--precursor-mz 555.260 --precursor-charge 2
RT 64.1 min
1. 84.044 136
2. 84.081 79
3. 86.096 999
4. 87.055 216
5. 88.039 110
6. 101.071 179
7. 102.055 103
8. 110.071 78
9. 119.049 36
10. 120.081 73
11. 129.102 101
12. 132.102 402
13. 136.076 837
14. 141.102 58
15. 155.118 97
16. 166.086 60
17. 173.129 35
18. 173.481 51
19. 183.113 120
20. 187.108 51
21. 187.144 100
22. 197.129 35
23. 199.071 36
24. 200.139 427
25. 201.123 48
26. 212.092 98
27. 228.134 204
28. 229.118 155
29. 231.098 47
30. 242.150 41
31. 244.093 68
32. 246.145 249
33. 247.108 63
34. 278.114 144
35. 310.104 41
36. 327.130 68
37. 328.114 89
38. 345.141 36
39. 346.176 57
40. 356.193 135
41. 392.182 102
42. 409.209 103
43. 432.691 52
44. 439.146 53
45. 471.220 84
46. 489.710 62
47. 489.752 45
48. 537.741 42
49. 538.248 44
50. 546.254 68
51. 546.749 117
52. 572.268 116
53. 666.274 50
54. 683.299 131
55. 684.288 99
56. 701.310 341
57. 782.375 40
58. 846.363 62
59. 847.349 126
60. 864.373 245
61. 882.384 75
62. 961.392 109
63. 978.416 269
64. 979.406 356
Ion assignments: 132.102 = y1 | 246.145 = y2 | 409.209 = y3 | 538.248 = y4 | 882.384 = y7 | 228.134 = b2 | 356.193 = b3 | 471.220 = b4 | 572.268 = b5 | 701.310 = b6 | 864.373 = b7 | 978.416 = b8 | 229.118 = y2-NH3 | 392.182 = y3-NH3 | 683.299 = b6-H2O | 684.288 = b6-NH3 | 846.363 = b7-H2O | 847.349 = b7-NH3 | 961.392 = b8-NH3 | 87.055 = a1 | 200.139 = a2 | 546.254 = p-H2O++ | 546.749 = p-NH3++ | 231.098 = internal TE | 242.150 = internal LQ | 244.093 = internal QD | 278.114 = internal YN | 327.130 = internal QDT-H2O | 345.141 = internal QDT | 84.044 = imm E-H2O | 86.096 = imm L/I | 88.039 = imm D | 101.071 = imm Q | 102.055 = imm E | 136.076 = imm Y
Interpretation: NLQDTEYNL
Confidence in the match: near certain
Modifications: none
Formula: C47H72N12O19
Cleavages seen: 7 of 8
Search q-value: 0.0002
Protein's organism: Homo sapiens
Measured neutral mass: 1108.505 Da
Order not fixed by the main ion series: N1-L2

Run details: Source species: Homo sapiens. The sample: run type: fraction series; strain: SK-N-MC expressing HLA-A*02:01; material: cells; health: Ewing sarcoma; treatment: interferon gamma; dose: 100 IU/mL; time: 24 h; extract: HLA class I peptides (bb7.2 immunoprecipitation); fraction: 6. These peptides were analyzed without prior protease digestion. MS/MS on Orbitrap Fusion, fragmentation by HCD.